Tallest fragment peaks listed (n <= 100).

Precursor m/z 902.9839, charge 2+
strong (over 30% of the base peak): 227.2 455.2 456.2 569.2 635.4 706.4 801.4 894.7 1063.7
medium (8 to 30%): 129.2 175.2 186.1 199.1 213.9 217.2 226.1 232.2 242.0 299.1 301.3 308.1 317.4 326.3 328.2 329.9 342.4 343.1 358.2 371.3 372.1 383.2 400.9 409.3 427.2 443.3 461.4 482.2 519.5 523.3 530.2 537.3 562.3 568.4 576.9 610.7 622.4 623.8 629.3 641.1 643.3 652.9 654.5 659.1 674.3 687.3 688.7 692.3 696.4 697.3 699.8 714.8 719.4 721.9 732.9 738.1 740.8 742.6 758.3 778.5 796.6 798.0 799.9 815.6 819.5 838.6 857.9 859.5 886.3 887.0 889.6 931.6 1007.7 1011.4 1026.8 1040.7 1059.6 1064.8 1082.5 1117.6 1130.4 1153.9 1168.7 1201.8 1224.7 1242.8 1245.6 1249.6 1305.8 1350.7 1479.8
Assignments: 175.2: y1, 227.2: b2, 326.3: b3, 409.3: y3, 455.2: b4, 635.4: y5, 643.3: a6, 706.4: y6, 819.5: y7, 1063.7: y9, 1064.8: y9 13C, 1117.6: y10-NH3, 1249.6: y11, 1350.7: y12, 1479.8: y13
Proposed peptide: ILVETDAPFLAPEPHR, 99%
Modifications: none
Formula: C83H129N21O24
Calculated mass: 1803.9519 Da
Mass error: +0.7 ppm
Intensity explained: 27%
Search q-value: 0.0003
From protein: TatD family hydrolase (KEC54_23475, A0AAX3WCN9)
Species: Methylorubrum extorquens
Residues whose order the peaks leave open: D6-A7, P8-F9, P12-E13, P14-H15

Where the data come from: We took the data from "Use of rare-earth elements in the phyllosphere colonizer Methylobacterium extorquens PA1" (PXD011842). Sample from Methylorubrum extorquens PA1. Conditions of this sample: strain: PA1; material: bacterial cells. Cleavage enzyme: trypsin. Precursors were fragmented using HCD; instrument: Orbitrap Fusion. Fragment tolerance: 0.5 m/z.